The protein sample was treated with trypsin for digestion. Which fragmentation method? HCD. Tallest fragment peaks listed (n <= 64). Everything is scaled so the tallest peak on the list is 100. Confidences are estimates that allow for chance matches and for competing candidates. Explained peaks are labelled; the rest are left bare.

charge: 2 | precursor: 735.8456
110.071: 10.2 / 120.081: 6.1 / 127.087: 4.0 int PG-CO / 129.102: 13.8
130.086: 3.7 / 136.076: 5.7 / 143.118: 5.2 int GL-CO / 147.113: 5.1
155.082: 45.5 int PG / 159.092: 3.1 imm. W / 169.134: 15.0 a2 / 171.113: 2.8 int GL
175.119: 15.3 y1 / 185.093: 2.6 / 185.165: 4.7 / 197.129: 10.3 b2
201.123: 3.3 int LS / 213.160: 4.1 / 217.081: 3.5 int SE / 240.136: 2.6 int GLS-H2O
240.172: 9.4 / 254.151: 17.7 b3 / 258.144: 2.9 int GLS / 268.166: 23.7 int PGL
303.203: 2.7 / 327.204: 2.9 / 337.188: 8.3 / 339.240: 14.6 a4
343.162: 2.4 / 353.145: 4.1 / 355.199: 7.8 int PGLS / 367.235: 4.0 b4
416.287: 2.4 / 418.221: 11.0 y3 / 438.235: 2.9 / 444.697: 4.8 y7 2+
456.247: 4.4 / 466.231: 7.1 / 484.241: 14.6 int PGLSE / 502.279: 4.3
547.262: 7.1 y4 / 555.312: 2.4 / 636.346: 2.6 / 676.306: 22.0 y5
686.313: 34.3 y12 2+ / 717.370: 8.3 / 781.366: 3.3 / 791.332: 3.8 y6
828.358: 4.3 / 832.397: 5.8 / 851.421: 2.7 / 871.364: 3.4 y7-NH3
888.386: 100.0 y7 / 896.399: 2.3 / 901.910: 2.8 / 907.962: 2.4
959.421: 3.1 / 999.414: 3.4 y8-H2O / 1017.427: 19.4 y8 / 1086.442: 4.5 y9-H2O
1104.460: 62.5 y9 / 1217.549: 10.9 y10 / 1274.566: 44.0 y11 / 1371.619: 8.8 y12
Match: VPGLSEPDEEGWR [firm]
Modifications: none
Molecular formula: C64H95N17O23
Monoisotopic mass: 1469.6787 Da
Precursor mass error: -1.4 ppm
Matched intensity: 78%
Order not shown by the fragments: G11-W12